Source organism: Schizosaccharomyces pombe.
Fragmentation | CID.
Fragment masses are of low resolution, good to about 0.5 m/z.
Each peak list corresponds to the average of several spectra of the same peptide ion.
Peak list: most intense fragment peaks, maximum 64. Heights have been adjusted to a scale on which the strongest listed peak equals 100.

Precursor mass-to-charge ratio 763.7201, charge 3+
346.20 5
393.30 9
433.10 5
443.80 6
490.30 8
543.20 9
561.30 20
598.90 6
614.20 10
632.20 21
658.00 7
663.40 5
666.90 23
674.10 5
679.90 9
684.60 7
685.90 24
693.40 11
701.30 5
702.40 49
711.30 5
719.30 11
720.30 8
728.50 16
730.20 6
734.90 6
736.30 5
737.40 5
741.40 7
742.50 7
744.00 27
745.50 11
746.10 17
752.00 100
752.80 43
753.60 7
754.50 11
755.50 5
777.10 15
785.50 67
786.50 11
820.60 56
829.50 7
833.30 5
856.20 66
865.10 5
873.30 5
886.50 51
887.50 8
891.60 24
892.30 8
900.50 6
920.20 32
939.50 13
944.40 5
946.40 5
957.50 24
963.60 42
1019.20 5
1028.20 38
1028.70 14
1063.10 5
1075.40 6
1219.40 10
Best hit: SEESGAASNLESGLATPVVETLK
Confidence in the match: very high
Other candidates: -
Modified residues: none
Formula: C96H161N25O39
Theoretical neutral mass: 2288.1384 Da
Intensity explained: 57%
Protein: ATP-dependent 6-phosphofructokinase (pfk1, O42938)
Species: Schizosaccharomyces pombe
Residues whose order the peaks leave open: S1-E3, G5-A6, S12-G13, P17-K23
Peak assignments:
346.20 5 b3
393.30 9 y7^2
433.10 5 b4
443.80 6 y8^2
490.30 8 none
543.20 9 b6-H2O
561.30 20 b6
598.90 6 y12-H2O^2
614.20 10 b7-H2O
632.20 21 b7
658.00 7 none
663.40 5 y13-H2O^2
666.90 23 b14^2
674.10 5 none
679.90 9 none
684.60 7 none
685.90 24 none
693.40 11 b15-H2O^2
701.30 5 b8-H2O
702.40 49 b15^2
711.30 5 none
719.30 11 b8
720.30 8 none
728.50 16 none
730.20 6 none
734.90 6 none
736.30 5 none
737.40 5 none
741.40 7 none
742.50 7 none
744.00 27 b16-H2O^2
745.50 11 none
746.10 17 none
752.00 100 none
752.80 43 none
753.60 7 none
754.50 11 none
755.50 5 none
777.10 15 y15-H2O^2
785.50 67 y7
786.50 11 y7+i
820.60 56 y16-H2O^2
829.50 7 y16^2
833.30 5 b9
856.20 66 none
865.10 5 y17^2
873.30 5 none
886.50 51 y8
887.50 8 y8+i
891.60 24 b19-H2O^2 or y18-H2O^2
892.30 8 none
900.50 6 none
920.20 32 none
939.50 13 y9-H2O
944.40 5 none
946.40 5 b10
957.50 24 y9
963.60 42 y20-H2O^2
1019.20 5 none
1028.20 38 y21-H2O^2
1028.70 14 none
1063.10 5 b22-H2O^2
1075.40 6 b11
1219.40 10 b13